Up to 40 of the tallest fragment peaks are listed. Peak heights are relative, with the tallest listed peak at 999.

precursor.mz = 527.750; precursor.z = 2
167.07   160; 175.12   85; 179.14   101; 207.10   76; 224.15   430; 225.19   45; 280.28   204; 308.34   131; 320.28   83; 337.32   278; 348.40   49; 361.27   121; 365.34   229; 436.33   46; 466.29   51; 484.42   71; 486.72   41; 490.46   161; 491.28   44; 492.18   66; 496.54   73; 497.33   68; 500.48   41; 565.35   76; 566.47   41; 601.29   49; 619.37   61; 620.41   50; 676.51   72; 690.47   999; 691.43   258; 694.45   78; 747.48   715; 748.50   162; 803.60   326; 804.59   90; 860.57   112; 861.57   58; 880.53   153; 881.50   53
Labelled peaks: {"175.12": "y1", "280.28": "a2", "308.34": "b2", "365.34": "y6-18(2+)", "436.33": "b3", "490.46": "y4", "491.28": "y4 M+1", "565.35": "b4", "747.48": "y6", "860.57": "y7", "861.57": "y7 M+1", "880.53": "b7", "881.50": "b7 M+1"}
Hits:
1) H(+57.02)LQEAEDR [weak, 55%]
2) (+57.02)-HLQEAEDR [very weak, 35%]
Localization is not certain.
Source protein: tRNA (guanosine(18)-2'-O)-methyltransferase TARBP1 (Tarbp1, E9Q368)

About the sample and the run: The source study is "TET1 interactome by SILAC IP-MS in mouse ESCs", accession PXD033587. Origin (species): Mus musculus. Sample details: material: embryonic stem cells; silac mix: empty vector IP (light) vs Tet1 FLAG IP (heavy). Digest: trypsin. How were the spectra acquired? On LTQ Orbitrap Velos, using CID. Fragment masses are of low resolution, good to about 0.5 m/z.